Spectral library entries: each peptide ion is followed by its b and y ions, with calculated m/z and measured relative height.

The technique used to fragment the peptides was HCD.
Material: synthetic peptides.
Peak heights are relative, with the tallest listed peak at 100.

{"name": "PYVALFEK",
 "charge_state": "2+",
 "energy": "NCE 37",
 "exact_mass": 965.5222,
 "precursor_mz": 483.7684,
 "x": [147.113,261.123,276.155,360.192,423.224,431.229,536.308,544.313,607.345,691.381,706.413,869.477],
 "abundance": [51,100,54,36,98,28,39,8,56,1,47,27],
 "ion": ["y1","b2","y2","b3","y3","b4","y4","b5","y5","b6","y6","y7"]}

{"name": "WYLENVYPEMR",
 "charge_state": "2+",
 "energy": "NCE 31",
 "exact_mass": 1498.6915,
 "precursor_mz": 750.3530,
 "x": [175.119,306.159,350.150,532.255,592.277,695.318,794.387,908.429,1037.472,1150.556,1313.620],
 "abundance": [20,23,43,52,5,73,29,54,67,100,17],
 "ion": ["y1","y2","b2","y4","b4","y5","y6","y7","y8","y9","y10"]}

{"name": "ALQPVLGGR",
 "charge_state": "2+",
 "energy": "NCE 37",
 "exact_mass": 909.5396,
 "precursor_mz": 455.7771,
 "x": [175.119,185.128,201.627,232.140,251.161,289.162,299.687,313.187,402.246,410.240,420.259,501.314,598.367,726.426,839.510],
 "abundance": [7,14,1,2,1,16,2,2,19,1,1,13,100,7,1],
 "ion": ["y1","b2","y4 2+","y2","y5 2+","y3","y6 2+","b3","y4","b4","y8 2+","y5","y6","y7","y8"]}

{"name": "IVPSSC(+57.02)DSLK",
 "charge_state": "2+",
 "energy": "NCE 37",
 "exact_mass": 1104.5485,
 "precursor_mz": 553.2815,
 "x": [147.113,213.160,347.229,447.205,462.256,622.286,709.319,796.351,893.403],
 "abundance": [42,19,24,49,14,6,41,100,81],
 "ion": ["y1","b2","y3","y8 2+","y4","y5","y6","y7","y8"]}

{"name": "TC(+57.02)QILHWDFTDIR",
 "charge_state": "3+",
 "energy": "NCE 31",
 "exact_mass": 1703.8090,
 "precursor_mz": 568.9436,
 "x": [175.119,262.086,288.203,326.177,403.230,504.278,527.742,545.259,601.801,651.346,658.343,722.373,802.388,952.452,1054.477,1089.511,1202.595],
 "abundance": [8,21,100,2,4,7,2,14,8,13,6,28,19,14,2,5,2],
 "ion": ["y1","b2","y2","y5 2+","y3","y4","b8 2+","y8 2+","y9 2+","y5","y10 2+","y11 2+","y12 2+","y7","b8","y8","y9"]}

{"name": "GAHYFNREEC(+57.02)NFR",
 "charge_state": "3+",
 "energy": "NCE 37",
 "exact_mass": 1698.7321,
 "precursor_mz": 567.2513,
 "x": [129.066,175.119,266.125,322.187,429.188,436.230,505.727,562.749,596.261,632.762,636.283,717.815,725.304,786.344,854.346],
 "abundance": [3,13,19,3,2,3,3,7,10,1,46,100,7,11,9],
 "ion": ["b2","y1","b3","y2","b4","y3","y7 2+","y8 2+","y4","b10 2+","y9 2+","y10 2+","y5","y11 2+","y6"]}

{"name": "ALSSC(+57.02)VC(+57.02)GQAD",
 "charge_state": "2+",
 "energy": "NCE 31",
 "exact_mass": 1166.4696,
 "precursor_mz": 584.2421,
 "x": [134.045,185.128,205.082,272.160,333.140,390.162,519.223,550.193,618.292,778.322,963.402],
 "abundance": [76,54,100,17,4,11,20,32,29,19,16],
 "ion": ["y1","b2","y2","b3","y3","y4","b5","y5","b6","b7","b9"]}

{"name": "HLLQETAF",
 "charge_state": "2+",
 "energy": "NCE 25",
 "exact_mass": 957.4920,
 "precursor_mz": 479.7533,
 "x": [166.086,237.123,246.650,251.150,311.171,338.171,361.695,364.234,397.214,492.293,621.336,722.383,793.420],
 "abundance": [100,22,2,6,4,1,9,5,2,12,22,26,47],
 "ion": ["y1","y2","b4 2+","b2","b5 2+","y3","b6 2+","b3","b7 2+","b4","b5","b6","b7"]}

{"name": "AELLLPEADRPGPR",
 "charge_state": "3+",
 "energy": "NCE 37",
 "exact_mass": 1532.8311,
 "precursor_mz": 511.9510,
 "x": [175.119,201.087,272.172,291.677,314.171,329.193,349.191,384.709,426.246,427.255,449.230,497.757,554.299,554.803,582.347,610.841,667.383,697.374,731.904,768.411,897.454,952.499,994.506,1107.591,1108.600],
 "abundance": [4,46,1,24,20,1,1,13,16,6,3,100,51,26,10,36,30,1,1,1,1,1,7,1,1],
 "ion": ["y1","b2","y2","y5 2+","b3","y3","y6 2+","y7 2+","y4","b4","y8 2+","y9 2+","y10 2+","b10 2+","y5","y11 2+","y12 2+","y6","y13 2+","y7","y8","b9","y9","y10","b10"]}

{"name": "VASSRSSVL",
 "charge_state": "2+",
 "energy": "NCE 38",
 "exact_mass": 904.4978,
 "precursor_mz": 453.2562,
 "x": [132.102,171.113,231.170,501.278,561.336,588.310,648.367,675.342,735.400,774.410,806.437],
 "abundance": [23,24,5,4,2,5,15,24,100,5,92],
 "ion": ["y1","b2","y2","b5","y5","b6","y6","b7","y7","b8","y8"]}